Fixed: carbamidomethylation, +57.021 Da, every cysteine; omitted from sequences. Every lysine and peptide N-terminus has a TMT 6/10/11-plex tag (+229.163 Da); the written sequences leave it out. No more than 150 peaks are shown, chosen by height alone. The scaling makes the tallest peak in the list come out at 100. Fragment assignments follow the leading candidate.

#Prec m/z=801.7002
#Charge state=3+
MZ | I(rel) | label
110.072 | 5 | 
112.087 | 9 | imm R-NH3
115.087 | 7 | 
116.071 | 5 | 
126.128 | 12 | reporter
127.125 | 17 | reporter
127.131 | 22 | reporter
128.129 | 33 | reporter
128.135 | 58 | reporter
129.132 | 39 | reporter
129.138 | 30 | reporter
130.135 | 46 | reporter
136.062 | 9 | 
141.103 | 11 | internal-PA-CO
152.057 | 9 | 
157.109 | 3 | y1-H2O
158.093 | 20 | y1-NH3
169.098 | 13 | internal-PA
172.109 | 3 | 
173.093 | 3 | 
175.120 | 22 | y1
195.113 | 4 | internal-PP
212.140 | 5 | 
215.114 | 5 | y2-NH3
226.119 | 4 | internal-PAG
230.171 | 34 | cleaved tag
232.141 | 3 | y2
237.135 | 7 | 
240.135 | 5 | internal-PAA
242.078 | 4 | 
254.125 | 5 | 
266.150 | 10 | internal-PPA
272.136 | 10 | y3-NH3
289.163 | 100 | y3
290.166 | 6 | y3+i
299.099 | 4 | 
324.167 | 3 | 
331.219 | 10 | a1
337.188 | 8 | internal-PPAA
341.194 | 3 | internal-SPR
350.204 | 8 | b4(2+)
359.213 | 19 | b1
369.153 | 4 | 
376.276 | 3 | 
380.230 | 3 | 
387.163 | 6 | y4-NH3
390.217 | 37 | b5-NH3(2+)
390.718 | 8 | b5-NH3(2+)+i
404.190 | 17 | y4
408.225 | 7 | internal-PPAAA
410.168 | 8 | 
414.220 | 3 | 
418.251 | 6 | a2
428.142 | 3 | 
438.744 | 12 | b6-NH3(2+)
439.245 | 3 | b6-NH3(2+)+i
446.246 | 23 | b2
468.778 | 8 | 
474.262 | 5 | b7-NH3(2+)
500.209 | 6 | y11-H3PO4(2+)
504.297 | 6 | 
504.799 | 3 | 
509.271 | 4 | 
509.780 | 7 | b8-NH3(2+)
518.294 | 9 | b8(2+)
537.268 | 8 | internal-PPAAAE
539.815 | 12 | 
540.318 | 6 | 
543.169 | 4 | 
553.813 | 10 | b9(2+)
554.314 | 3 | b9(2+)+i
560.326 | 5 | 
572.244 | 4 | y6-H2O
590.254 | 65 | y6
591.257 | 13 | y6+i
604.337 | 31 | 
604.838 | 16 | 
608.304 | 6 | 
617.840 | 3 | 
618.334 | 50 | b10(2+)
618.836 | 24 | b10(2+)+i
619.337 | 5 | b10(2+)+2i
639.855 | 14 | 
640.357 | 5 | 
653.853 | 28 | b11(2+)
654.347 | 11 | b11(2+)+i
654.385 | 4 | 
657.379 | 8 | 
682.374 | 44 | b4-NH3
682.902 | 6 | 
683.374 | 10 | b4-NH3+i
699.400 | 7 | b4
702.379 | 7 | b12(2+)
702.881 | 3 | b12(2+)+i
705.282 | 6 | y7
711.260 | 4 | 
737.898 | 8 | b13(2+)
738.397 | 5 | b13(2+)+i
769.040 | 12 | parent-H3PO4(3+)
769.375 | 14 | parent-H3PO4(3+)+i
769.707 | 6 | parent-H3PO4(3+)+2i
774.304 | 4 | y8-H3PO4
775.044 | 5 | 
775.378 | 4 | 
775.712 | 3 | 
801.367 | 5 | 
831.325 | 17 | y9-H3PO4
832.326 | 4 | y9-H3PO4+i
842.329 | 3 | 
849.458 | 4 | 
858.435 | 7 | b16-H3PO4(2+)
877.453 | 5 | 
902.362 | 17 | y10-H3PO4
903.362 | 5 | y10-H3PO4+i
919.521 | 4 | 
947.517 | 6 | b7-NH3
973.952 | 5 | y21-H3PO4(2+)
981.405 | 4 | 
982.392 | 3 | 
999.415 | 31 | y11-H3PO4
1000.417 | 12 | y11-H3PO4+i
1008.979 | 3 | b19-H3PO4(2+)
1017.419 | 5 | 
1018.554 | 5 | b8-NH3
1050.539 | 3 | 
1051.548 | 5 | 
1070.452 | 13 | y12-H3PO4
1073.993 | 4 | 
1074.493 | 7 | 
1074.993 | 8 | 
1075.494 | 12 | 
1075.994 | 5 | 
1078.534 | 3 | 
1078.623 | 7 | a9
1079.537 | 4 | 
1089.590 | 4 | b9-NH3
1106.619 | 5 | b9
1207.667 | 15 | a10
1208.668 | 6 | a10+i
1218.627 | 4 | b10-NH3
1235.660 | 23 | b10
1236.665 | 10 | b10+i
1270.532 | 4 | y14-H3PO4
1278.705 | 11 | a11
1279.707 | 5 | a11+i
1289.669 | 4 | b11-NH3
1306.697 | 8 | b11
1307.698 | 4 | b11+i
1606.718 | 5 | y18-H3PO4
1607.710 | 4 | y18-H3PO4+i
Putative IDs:
1) ESPRPPAAAEAPAGS(ph)DGEDGGR (confidence 99%)
PTMs: phosphorylation on S15
Elemental formula: C92[13C]4H153N29[15N]O40P
Error: +3.5 ppm
Intensity explained: 80%
Taxon: Mus musculus
Measured neutral mass: 2402.079 Da
Order taken from the database: P3-R4, P5-A8, G14-S15, G17-E18

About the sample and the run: Species sampled: Mus musculus. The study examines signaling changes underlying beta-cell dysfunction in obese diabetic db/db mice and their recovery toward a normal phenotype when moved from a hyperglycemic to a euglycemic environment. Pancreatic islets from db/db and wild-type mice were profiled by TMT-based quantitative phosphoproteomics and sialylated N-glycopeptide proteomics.